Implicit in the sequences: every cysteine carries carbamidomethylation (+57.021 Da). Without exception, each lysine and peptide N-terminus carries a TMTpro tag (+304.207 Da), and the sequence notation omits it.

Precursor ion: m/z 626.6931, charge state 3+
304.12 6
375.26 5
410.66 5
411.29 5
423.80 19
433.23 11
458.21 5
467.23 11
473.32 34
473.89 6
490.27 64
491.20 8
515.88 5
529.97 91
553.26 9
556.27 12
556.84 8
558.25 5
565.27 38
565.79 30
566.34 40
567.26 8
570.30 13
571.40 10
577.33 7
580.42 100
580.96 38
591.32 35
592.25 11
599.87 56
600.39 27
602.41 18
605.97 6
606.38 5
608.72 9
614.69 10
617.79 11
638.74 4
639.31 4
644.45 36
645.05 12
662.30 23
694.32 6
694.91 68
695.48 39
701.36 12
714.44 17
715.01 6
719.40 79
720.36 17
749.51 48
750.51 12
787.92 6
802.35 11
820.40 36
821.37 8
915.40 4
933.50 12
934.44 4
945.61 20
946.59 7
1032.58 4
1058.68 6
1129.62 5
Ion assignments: 304.12 is y2, 433.23 is y3, 490.27 is y4, 591.32 is y5, 662.30 is y6, 719.40 is y7, 820.40 is y8, 410.66 is y8²⁺, 933.50 is y9, 467.23 is y9²⁺, 1032.58 is y10, 1129.62 is y11, 565.27 is y11²⁺, 639.31 is y12²⁺, 602.41 is b3, 749.51 is b4, 423.80 is b5²⁺, 945.61 is b6, 1058.68 is b7, 529.97 is b7²⁺, 580.42 is b8²⁺, 608.72 is b9²⁺, 644.45 is b10²⁺, 694.91 is b11²⁺, 787.92 is b13²⁺, 701.36 is y7-H2O, 802.35 is y8-H2O, 458.21 is y9-H2O²⁺, 556.27 is y11-H2O²⁺, 599.87 is b9-H2O²⁺, 714.44 is b12-H2O²⁺, 491.20 is y4 M+1, 592.25 is y5 M+1, 720.36 is y7 M+1, 750.51 is b4 M+1, 821.37 is y8 M+1, 934.44 is y9 M+1, 946.59 is b6 M+1
Proposed sequence: VVVFPVITGATGEER (prob. 99%)
Theoretical neutral mass: 1877.0583 Da; Mass error: -0.4 ppm; Bond coverage: 11 of 14; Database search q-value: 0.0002; Species: Streptomyces formicae; Measured neutral mass: 1877.057 Da; Order not shown by the fragments: V1-V3, E14-R15

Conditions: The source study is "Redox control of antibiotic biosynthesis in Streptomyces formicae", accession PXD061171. Taxonomy: Streptomyces formicae. Experimental condition: material: whole-cell biomass; medium: SFM agar; time: 5 days growth. Proteolysis: trypsin. The measurements used Orbitrap Eclipse as the mass spectrometer and CID for fragmentation. The fragment scans are low resolution (about ±0.5 m/z).